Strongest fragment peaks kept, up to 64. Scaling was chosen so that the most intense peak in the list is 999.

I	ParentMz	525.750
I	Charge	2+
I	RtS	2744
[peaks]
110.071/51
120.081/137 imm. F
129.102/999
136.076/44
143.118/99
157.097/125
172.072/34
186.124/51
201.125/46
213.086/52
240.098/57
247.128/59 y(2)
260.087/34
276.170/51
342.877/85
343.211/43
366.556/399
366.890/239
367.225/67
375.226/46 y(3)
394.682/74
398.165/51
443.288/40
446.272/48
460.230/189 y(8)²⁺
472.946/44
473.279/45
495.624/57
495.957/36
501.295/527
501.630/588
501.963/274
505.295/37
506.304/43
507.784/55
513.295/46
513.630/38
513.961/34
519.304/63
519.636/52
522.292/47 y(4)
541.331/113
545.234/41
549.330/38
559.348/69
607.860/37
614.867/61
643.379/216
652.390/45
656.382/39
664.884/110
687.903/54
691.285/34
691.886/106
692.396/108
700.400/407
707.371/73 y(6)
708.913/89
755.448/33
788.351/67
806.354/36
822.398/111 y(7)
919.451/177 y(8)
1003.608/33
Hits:
  MPDGQFKDI (confidence 90%)
Mods: none; Theoretical neutral mass: 1049.4852 Da; Cleavages seen: 6 of 8; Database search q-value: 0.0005; Species: Homo sapiens; Order not shown by the fragments: G4-Q5, D8-I9

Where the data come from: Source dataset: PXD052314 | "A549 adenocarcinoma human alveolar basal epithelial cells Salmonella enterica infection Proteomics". Species listed for the study: Escherichia coli and Homo sapiens. There was no protease digestion in this experiment. Acquisition details: instrument Orbitrap Exploris 480, fragmentation HCD.